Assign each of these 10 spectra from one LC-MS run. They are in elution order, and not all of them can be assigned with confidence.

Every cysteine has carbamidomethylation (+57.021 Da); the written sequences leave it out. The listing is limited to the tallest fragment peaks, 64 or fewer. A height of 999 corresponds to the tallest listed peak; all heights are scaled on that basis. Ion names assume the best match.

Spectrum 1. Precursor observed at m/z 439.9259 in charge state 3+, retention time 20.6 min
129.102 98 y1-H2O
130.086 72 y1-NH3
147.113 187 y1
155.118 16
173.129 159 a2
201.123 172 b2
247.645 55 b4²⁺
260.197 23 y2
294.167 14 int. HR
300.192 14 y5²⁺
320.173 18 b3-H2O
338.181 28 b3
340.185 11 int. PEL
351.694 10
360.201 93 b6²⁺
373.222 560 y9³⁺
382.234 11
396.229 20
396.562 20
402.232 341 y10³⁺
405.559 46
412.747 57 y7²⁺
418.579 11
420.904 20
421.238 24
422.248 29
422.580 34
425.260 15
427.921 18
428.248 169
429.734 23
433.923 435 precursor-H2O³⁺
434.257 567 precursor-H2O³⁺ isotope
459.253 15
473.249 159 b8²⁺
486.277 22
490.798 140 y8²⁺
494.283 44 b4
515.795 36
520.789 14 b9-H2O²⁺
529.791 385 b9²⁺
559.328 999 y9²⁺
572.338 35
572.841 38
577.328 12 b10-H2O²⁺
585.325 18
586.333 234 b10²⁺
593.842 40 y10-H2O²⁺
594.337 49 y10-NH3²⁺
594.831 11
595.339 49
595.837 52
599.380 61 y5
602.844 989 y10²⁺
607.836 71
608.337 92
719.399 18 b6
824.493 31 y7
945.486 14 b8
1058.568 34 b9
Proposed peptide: LSHRPQPELLK
Estimated confidence: 0.99

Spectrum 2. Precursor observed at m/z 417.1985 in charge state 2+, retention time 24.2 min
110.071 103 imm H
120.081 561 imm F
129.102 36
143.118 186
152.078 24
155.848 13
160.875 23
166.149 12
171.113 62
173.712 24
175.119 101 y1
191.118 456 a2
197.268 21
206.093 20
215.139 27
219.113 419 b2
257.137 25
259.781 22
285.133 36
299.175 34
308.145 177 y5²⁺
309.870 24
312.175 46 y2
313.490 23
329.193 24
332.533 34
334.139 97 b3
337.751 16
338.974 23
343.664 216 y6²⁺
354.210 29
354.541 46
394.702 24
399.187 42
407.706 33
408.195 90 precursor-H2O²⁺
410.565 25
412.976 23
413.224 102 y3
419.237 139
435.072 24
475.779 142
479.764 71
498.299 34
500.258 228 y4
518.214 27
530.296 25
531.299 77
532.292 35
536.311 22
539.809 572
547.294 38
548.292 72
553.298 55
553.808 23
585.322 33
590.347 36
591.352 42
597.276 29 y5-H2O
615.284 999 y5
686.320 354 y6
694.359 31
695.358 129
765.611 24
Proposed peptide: FADSTHR
Estimated confidence: 0.99

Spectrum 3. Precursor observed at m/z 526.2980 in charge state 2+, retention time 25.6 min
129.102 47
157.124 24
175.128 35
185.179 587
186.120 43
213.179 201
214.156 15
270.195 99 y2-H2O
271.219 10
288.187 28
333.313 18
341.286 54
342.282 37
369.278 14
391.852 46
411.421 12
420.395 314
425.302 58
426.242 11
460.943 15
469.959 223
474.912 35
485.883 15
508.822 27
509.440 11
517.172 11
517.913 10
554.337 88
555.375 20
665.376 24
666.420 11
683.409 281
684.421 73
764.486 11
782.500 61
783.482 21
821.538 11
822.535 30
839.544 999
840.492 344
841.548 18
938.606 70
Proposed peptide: LVGVEEHLR
Estimated confidence: 0.60

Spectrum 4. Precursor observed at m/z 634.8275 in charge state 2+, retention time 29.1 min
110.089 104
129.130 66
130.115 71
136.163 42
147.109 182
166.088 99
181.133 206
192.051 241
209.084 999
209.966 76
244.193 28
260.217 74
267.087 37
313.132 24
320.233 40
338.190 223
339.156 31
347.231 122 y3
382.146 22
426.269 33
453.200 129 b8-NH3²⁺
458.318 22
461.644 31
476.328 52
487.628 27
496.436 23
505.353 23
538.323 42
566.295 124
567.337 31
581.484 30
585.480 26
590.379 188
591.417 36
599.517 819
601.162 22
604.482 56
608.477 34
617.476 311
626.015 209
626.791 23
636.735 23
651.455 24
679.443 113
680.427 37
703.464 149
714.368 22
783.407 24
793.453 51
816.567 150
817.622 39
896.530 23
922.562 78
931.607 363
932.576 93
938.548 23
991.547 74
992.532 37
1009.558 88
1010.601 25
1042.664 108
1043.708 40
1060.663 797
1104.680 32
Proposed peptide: AHEDLLNESIK
Estimated confidence: 0.60

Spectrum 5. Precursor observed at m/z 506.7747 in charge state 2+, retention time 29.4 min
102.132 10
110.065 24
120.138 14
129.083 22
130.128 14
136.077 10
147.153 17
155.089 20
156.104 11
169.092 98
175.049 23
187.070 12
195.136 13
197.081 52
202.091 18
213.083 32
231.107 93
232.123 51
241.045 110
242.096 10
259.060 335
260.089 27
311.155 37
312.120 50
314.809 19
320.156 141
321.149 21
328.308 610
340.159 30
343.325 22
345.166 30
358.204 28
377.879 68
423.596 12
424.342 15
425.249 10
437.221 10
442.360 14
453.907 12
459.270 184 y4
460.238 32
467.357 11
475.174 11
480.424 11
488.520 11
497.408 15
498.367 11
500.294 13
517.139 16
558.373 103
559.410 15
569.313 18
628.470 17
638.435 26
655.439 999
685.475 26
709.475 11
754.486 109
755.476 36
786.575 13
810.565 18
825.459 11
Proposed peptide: EEVPVNIGR
Estimated confidence: 0.60

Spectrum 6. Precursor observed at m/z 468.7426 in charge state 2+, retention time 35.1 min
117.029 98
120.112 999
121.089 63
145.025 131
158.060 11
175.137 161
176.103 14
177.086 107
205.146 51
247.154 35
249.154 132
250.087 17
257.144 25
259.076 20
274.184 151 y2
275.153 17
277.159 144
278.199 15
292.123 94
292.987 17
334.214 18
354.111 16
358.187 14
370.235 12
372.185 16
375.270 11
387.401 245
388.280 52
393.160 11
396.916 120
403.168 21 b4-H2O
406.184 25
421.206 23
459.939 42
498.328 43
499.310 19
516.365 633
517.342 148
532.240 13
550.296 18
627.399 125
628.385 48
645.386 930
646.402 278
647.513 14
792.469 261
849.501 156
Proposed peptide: SGFEELVR
Estimated confidence: 0.60

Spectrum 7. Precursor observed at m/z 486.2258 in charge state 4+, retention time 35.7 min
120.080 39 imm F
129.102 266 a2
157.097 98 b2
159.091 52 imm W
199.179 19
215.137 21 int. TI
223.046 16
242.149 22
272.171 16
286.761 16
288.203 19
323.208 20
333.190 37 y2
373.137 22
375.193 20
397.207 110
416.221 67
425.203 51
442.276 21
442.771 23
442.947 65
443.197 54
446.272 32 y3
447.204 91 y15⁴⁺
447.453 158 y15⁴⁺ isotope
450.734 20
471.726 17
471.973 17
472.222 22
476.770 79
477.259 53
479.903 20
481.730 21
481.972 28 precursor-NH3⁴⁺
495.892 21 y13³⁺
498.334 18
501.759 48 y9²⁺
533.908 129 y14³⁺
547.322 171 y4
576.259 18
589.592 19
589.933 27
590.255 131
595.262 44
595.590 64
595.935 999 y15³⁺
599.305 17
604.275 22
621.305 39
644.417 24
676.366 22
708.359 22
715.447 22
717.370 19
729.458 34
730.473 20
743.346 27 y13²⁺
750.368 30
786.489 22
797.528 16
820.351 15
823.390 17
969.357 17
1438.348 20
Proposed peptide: GVWNCHADFGGHGTIWK
Estimated confidence: 0.90

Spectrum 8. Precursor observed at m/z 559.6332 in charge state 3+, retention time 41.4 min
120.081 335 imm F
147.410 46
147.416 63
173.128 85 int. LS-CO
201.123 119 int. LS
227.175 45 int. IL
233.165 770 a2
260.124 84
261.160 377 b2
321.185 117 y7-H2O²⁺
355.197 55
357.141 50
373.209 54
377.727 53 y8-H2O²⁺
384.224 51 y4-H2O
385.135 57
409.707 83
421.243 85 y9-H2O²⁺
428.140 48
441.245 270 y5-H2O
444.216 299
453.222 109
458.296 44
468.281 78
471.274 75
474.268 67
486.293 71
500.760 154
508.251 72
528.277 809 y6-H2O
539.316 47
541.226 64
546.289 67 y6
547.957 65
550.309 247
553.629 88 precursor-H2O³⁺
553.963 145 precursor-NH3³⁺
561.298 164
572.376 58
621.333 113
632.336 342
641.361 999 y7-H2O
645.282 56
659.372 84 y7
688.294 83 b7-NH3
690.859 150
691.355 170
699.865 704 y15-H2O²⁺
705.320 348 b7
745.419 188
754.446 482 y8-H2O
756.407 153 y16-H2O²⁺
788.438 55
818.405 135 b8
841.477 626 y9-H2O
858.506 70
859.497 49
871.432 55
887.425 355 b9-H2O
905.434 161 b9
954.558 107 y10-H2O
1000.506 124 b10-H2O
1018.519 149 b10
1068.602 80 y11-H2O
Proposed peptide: FLGDSANLSILSGGTPK
Estimated confidence: 0.90

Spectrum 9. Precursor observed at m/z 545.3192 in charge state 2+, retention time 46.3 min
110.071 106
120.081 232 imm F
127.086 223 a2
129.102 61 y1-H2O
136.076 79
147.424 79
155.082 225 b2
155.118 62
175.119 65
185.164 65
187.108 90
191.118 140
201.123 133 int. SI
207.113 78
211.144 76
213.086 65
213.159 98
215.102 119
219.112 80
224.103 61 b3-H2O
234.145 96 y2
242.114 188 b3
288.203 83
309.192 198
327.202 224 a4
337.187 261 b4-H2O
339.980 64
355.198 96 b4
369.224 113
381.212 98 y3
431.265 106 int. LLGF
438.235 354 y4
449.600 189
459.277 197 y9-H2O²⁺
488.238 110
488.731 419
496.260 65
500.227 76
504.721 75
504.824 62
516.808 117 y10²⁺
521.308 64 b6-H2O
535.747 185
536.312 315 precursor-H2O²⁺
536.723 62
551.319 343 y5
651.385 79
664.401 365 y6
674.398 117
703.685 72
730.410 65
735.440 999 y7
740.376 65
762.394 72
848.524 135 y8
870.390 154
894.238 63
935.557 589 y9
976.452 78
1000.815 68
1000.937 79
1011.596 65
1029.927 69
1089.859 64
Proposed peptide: GPSIALLGFSK
Estimated confidence: 0.99

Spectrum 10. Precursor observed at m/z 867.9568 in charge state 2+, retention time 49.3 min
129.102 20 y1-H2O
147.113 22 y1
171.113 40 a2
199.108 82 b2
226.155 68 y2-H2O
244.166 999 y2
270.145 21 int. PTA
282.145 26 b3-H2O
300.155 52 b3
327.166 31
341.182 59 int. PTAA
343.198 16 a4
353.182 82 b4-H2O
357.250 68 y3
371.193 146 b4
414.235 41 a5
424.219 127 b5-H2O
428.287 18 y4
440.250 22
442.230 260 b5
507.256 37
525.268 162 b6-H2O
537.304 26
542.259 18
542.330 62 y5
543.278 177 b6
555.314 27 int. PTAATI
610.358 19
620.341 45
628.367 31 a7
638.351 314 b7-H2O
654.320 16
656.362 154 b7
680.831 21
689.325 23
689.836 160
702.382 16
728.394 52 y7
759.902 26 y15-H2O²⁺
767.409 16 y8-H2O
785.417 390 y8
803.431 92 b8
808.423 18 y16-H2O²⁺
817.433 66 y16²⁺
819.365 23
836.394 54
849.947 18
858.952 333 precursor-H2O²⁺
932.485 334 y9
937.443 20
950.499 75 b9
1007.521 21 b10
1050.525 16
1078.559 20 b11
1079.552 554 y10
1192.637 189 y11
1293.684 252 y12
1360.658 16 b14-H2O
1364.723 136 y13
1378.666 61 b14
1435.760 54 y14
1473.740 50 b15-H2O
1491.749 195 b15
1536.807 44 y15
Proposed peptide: TPTAATIFFGADNAIPK
Estimated confidence: 0.99

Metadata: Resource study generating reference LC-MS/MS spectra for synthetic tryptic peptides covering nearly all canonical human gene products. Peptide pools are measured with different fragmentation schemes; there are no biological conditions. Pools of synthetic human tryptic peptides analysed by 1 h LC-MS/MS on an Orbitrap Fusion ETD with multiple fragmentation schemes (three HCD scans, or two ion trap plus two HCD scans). The sample: run type: standard. The peptide ions were fragmented by HCD. Origin: chemical peptide synthesis.